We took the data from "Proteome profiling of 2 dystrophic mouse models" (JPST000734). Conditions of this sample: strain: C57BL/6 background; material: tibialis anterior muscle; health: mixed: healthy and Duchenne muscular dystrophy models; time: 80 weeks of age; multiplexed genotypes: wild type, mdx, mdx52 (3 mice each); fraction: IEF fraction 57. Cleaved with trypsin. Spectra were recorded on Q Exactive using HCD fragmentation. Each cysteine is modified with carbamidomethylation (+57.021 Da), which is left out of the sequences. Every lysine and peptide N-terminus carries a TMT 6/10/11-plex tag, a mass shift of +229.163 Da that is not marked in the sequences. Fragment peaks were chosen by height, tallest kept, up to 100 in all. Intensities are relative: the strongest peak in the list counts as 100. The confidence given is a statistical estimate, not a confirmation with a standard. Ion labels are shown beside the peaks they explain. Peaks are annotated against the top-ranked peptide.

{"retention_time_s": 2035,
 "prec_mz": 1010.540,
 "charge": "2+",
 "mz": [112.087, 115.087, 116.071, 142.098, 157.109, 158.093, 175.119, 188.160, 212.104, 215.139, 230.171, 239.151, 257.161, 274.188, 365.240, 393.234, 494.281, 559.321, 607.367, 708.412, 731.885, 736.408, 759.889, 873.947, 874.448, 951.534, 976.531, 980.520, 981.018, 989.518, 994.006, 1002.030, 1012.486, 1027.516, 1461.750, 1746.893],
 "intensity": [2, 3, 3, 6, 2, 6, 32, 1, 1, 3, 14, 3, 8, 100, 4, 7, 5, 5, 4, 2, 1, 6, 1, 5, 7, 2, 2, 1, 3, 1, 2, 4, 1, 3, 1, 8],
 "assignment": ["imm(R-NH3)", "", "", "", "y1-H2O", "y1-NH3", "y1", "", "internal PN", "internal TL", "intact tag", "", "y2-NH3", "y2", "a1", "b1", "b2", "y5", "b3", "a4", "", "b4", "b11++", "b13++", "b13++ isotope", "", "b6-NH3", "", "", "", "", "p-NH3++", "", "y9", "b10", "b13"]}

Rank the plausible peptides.
YTLETRPNQEGIDVR 99%

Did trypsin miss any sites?
No.

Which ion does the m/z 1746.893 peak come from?
m/z 1746.893 is identified as b13, representing the first 13 residues (YTLETRPNQEGID), charge 1+.

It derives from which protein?
Insulin-degrading enzyme (Ide, Q9JHR7), residues 224 to 238.